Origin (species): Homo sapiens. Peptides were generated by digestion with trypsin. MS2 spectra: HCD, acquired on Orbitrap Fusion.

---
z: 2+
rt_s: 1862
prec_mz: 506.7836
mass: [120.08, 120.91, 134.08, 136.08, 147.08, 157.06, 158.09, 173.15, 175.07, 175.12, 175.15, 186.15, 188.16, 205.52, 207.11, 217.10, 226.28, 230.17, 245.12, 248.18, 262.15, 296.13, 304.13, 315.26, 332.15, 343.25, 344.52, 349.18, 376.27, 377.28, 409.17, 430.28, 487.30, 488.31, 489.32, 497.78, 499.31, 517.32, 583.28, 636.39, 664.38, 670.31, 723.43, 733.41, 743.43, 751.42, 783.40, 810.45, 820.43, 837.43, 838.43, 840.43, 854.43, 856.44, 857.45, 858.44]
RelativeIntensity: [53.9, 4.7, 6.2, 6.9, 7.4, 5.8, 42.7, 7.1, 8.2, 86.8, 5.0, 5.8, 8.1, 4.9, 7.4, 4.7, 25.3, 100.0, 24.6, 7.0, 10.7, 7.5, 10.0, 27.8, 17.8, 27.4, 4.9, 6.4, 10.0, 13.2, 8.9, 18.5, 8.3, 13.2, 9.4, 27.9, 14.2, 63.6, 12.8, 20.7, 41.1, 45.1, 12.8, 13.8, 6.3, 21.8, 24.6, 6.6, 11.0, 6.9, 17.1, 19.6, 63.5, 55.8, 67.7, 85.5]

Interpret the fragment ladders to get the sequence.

The neutral mass calculated from the precursor m/z 506.7836 and charge 2+ is 1011.553 Da.

Take water plus a proton (19.018) as the start and read the y series from the C-terminus:
y1 175.12: +156.10 = R
y2 262.15: +87.03 = S
y3 349.18: +87.03 = S
y5 583.28: +234.10 = a gap that could be A + Y, or F + S, or H + P
y6 670.31: +87.03 = S
Last y ion to whole peptide (MH+): 342.25 = L/I with the terminal +229.16

For the b series, read from the N-terminus and start from a proton (1.007):
b1 343.25: +342.24 = L/I with the terminal +229.16
b2 430.28: +87.03 = S
b3 517.32: +87.04 = S
b4 664.38: +147.06 = F
b5 751.42: +87.04 = S
From the end of the b ladder to the whole peptide (MH+, less water): 243.13 = a gap that could be R + S

The matched sequence, [TMT6plex]-LSSFSSR, has a theoretical mass of 1011.555 Da. The masses do not tell L from I, so that choice is not read from the ladders.

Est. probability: 0.99
Peak labels:
175.12 y1
262.15 y2
349.18 y3
583.28 y5
670.31 y6
343.25 b1
430.28 b2
517.32 b3
664.38 b4
751.42 b5
158.09 y1-17
245.12 y2-17
332.15 y3-17
499.31 b3-18
733.41 b5-18
820.43 b6-18
315.26 a1
489.32 a3
636.39 a4
497.78 precursor-18^2+
147.08 int SS-28
157.06 int SS-18
175.07 int SS
409.17 int SSFS
120.08 imm. F
230.17 cleaved tag